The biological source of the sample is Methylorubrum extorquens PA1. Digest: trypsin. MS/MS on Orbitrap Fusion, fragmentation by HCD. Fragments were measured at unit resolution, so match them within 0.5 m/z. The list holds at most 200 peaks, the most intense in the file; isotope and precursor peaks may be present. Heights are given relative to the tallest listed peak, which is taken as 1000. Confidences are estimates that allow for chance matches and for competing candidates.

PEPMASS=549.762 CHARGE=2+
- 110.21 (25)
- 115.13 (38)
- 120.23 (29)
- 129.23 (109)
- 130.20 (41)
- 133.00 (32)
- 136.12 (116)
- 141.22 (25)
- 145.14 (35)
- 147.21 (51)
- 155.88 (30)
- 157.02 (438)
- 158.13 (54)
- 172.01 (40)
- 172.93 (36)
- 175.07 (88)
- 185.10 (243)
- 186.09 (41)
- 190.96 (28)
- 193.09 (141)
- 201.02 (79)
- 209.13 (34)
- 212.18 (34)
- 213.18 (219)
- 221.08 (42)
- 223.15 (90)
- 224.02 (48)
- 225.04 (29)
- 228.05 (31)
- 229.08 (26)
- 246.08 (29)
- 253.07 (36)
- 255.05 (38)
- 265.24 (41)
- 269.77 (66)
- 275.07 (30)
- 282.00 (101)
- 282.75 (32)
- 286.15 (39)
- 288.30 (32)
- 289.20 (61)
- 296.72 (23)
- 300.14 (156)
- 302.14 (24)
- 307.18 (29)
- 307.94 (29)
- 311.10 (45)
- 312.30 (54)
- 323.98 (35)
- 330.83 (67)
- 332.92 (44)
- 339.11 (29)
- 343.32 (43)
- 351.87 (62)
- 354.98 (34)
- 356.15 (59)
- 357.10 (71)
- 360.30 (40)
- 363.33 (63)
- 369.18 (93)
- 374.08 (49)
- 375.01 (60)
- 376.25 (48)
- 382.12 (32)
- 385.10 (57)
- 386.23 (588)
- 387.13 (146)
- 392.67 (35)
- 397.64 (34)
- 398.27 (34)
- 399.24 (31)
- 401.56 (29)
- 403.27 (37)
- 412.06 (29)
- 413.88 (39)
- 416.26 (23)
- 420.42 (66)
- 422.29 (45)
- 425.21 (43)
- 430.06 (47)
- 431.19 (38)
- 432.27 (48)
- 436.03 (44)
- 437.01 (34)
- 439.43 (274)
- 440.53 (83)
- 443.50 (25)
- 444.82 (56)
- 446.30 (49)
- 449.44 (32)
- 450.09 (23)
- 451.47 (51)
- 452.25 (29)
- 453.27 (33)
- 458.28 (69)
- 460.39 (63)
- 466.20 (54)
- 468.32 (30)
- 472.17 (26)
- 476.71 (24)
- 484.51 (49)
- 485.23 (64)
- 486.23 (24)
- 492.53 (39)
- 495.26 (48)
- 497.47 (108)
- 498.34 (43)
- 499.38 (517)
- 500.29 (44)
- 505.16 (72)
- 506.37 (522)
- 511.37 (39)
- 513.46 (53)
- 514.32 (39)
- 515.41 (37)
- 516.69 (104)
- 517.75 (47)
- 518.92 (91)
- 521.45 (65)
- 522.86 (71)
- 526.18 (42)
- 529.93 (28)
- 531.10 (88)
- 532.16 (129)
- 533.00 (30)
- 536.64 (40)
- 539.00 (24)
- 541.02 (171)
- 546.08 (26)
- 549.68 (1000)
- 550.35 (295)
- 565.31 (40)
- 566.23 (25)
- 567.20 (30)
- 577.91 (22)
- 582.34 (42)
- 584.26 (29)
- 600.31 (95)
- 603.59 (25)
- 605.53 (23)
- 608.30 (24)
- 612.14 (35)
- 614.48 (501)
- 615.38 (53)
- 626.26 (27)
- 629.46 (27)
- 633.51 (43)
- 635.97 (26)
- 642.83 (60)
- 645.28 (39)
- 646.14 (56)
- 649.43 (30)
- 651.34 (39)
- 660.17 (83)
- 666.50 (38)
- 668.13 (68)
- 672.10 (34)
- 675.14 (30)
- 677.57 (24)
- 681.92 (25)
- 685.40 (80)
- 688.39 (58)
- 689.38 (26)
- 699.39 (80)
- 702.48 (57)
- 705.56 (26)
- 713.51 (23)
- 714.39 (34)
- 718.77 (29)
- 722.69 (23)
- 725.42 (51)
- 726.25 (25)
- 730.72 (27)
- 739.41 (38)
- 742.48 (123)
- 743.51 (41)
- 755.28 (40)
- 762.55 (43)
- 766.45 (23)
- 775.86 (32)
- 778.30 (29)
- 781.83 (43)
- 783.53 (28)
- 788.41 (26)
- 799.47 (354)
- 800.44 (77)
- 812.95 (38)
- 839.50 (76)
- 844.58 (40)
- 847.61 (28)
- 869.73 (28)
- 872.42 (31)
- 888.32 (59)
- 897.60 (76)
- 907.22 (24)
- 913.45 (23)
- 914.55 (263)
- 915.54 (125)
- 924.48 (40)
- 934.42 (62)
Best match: SPDGQDLPNR - confident
Modified residues: none | Monoisotopic mass: 1097.5102 Da | Share of listed intensity explained: 34% | Cleavages seen: 9 of 9 | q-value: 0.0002 | Precursor neutral mass: 1097.509 Da | Order not fixed by the main ion series: none
Peaks accounted for: 157.02 = a2 | 175.07 = y1 | 185.10 = b2 | 289.20 = y2 | 300.14 = b3 | 357.10 = b4 | 386.23 = y3 | 387.13 = y3+i | 485.23 = b5 | 486.23 = b5+i | 499.38 = y4 | 500.29 = y4+i | 506.37 = y9²⁺ | 541.02 = prec-H2O²⁺ | 600.31 = b6 | 614.48 = y5 | 615.38 = y5+i | 725.42 = y6-NH3 | 726.25 = y6-NH3+i | 742.48 = y6 | 743.51 = y6+i | 799.47 = y7 | 800.44 = y7+i | 914.55 = y8 | 915.54 = y8+i | 924.48 = b9